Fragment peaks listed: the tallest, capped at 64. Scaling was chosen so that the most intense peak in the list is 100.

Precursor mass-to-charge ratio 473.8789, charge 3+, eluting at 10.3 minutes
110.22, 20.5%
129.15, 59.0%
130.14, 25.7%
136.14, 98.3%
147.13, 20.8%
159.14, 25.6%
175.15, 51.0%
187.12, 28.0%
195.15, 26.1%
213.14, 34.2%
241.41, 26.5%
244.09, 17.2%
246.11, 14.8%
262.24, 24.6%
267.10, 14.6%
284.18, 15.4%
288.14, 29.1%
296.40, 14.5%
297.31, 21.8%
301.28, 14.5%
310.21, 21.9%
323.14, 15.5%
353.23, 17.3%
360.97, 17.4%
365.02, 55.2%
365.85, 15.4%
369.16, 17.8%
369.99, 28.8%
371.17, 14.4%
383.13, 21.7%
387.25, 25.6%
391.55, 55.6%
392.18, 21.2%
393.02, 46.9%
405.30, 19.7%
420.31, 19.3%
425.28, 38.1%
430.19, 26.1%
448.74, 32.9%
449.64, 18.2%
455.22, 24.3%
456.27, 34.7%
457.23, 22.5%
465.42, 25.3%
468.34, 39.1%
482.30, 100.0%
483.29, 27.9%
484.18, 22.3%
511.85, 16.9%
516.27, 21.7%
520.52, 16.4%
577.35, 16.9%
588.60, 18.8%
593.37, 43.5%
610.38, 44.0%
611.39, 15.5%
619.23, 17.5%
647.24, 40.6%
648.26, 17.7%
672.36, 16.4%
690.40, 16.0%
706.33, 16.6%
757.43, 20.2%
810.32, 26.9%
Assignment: GEHC(+57.02)YYQGHIR - 99%
Modified residues: carbamidomethylation on C4
Formula: C61H86N20O18S
Calculated mass: 1418.6150 Da
Precursor mass error: -0.1 ppm
Matched intensity: 35%
Backbone bonds with an ion: 7 of 10
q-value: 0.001
Protein's organism: Homo sapiens
Neutral mass: 1418.615 Da
Marked peaks:
175.15 → y1+
288.14 → y2+
425.28 → y3+
213.14 → y3++
482.30 → y4+
610.38 → y5+
387.25 → y6++
187.12 → b2+
647.24 → b5+
810.32 → b6+
159.14 → a2+
110.22 → H immonium
136.14 → Y immonium
483.29 → y4+ isotope
611.39 → y5+ isotope
648.26 → b5+ isotope

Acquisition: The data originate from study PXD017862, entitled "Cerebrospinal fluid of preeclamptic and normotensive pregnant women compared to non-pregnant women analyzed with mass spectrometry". Organism(s): Homo sapiens. Conditions of this sample: material: cerebrospinal fluid; clinical group: non-pregnant. Digestion: trypsin. The mass spectrometer used was Orbitrap Fusion Lumos, with HCD as the fragmentation method. Fragments were measured at unit resolution, so match them within 0.5 m/z.